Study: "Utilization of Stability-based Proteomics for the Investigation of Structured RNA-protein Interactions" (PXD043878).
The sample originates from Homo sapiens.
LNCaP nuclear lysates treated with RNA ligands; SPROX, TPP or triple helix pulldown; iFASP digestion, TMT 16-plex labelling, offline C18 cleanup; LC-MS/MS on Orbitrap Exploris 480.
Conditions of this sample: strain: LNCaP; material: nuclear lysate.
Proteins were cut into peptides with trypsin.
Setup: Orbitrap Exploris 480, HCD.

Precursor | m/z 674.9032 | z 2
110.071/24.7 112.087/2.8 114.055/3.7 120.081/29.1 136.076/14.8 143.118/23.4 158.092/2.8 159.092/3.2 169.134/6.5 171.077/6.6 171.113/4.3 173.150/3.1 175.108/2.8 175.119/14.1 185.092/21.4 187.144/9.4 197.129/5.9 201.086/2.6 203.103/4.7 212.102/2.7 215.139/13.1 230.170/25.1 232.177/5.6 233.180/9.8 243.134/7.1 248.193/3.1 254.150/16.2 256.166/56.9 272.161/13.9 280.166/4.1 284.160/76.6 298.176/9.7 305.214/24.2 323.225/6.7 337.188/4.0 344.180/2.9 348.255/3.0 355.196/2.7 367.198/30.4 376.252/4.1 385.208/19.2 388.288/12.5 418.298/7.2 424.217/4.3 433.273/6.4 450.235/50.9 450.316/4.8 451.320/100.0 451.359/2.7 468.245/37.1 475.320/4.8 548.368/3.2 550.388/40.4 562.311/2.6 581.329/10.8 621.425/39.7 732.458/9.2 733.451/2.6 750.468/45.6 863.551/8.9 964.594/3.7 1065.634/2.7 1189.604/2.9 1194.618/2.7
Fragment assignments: 451.320 = y1 | 550.388 = y2 | 621.425 = y3 | 750.468 = y4 | 863.551 = y5 | 964.594 = y6 | 114.055 = b1 | 171.077 = b2 | 284.160 = b3 | 385.208 = b4 | 732.458 = y4-H2O | 367.198 = b4-H2O | 468.245 = b5-H2O | 581.329 = b6-H2O | 256.166 = a3 | 143.118 = int. GI-CO | 171.113 = int. GI | 175.108 = int. TT-CO | 185.092 = int. TT-H2O | 187.144 = int. IT-CO | 197.129 = int. IT-H2O | 201.086 = int. EA | 203.103 = int. TT | 215.139 = int. IT | 243.134 = int. IE | 254.150 = int. GIT-H2O | 272.161 = int. GIT | 344.180 = int. TIE | 305.214 = tag ion
Putative peptide: (ac)-AGITTIEAVK(tmtpro) (very high, 99%)
Mods: acetylation on the N-terminus and a TMTpro tag on K10; Chemical formula: C54[13C]7H106N12[15N]2O19; Error: -1.2 ppm; Bond coverage: 9 of 9; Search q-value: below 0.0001